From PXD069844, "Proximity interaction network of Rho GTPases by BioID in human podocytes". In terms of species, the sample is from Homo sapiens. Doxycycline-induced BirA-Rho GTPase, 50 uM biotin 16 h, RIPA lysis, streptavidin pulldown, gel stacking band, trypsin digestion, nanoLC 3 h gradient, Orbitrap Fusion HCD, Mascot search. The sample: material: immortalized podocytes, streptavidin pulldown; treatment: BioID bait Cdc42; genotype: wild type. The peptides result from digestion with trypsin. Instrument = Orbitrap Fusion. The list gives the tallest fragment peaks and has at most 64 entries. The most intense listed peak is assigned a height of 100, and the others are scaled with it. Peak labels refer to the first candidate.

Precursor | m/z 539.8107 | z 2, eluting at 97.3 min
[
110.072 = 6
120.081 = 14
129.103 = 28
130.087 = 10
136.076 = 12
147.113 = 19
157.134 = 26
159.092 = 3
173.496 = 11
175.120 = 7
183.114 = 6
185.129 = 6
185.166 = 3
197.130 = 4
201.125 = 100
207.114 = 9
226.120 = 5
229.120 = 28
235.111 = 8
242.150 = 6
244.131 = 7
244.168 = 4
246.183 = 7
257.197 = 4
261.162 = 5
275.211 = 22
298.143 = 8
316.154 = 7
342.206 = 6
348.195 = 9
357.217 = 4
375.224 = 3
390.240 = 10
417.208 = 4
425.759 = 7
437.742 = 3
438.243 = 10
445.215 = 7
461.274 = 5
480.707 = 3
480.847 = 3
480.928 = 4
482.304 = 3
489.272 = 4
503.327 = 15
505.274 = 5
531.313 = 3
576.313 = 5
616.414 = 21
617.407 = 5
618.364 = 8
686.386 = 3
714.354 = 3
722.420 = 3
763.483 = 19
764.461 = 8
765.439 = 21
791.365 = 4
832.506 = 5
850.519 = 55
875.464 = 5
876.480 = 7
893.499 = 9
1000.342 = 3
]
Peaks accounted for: 201.125 a2, 850.519 y7, 229.120 b2, 129.103 y1-H2O, 275.211 y2, 616.414 y5, 763.483 y6, 147.113 y1, 503.327 y4, 120.081 Imm-F, 390.240 y3, 130.087 y1-NH3, 348.195 internal-LSF, 207.114 internal-SF-CO, 298.143 b3-H2O, 235.111 internal-SF, 244.131 internal-DK, 316.154 b3, 445.215 b4-H2O, 425.759 y7^2, 342.206 internal-LLD, 576.313 b5, 261.162 internal-FL, 832.506 y7-H2O, 357.217 internal-LDK, 531.313 precursor-NH3^2, 482.304 y8^2
Putative peptide: DLSFLLDKK
Confidence: confident
Mass error: -0.2 ppm
Backbone bonds with an ion: 8 of 8
Source protein: Lysine-specific demethylase PHF2 (PHF2, O75151)
Position in protein: 703-711
Species: Homo sapiens
Precursor neutral mass: 1077.607 Da